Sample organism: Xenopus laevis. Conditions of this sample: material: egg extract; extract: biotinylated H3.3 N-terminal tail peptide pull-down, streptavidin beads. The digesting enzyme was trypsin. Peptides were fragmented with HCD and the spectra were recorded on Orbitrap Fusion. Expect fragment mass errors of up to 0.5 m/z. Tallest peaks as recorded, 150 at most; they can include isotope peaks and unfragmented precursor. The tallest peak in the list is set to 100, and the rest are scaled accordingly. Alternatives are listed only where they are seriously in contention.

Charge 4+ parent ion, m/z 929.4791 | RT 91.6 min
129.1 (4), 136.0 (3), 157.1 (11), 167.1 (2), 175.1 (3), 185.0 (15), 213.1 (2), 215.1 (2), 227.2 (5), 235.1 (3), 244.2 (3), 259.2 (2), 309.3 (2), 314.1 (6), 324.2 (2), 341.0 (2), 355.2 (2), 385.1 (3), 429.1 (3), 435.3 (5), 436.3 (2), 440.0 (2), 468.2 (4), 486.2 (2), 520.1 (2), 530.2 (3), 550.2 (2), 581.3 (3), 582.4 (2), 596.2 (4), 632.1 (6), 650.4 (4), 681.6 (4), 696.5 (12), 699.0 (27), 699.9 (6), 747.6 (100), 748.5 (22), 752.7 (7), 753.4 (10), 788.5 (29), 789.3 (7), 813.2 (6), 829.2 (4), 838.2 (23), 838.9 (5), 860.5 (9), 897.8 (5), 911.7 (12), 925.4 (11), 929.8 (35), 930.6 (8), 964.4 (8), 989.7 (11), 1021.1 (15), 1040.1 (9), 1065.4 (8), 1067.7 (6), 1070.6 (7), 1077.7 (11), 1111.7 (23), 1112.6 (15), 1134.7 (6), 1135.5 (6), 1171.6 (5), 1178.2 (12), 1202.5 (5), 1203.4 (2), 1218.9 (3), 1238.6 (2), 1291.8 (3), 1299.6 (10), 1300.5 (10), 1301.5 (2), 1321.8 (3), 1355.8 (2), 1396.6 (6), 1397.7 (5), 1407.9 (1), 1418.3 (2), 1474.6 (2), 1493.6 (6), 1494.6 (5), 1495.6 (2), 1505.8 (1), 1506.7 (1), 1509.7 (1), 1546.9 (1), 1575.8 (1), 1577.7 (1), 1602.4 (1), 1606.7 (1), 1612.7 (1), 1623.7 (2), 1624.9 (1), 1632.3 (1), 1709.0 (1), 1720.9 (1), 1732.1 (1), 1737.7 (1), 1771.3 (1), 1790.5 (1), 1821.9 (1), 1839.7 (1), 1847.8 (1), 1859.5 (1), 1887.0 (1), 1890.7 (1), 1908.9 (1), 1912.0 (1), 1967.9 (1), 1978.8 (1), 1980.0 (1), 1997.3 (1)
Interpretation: ALEATIEHIRQELAVFSSPEPPPHTSTPEDFIR
Estimated confidence: 99%
Modified residues: none
Elemental formula: C166H256N44O53
Monoisotopic mass: 3713.8689 Da
Mass error: +4.9 ppm
Cleavages seen: 18 of 32
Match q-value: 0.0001
Fragment assignments: 157.1 = a_2 or y_1-18, 167.1 = b_2-18, 175.1 = y_1, 185.0 = b_2, 314.1 = b_3, 385.1 = b_4, 435.3 = y_3, 436.3 = y_3 M+1, 468.2 = b_5-18, 486.2 = b_5, 550.2 = y_4, 581.3 = b_6-18, 650.4 = y_11^2, 696.5 = b_12^2, 699.0 = y_12^2, 747.6 = y_13^2, 788.5 = b_14^2, 838.2 = b_15^2, 860.5 = y_15^2, 911.7 = b_16^2, 964.4 = y_8, 989.7 = b_18-18^2, 1021.1 = y_18^2, 1065.4 = y_9, 1070.6 = y_19^2, 1111.7 = b_20^2, 1202.5 = y_10, 1203.4 = y_10 M+1, 1299.6 = y_11, 1300.5 = y_11 M+1, 1396.6 = y_12, 1397.7 = y_12 M+1, 1493.6 = y_13, 1494.6 = y_13 M+1, 1821.9 = b_16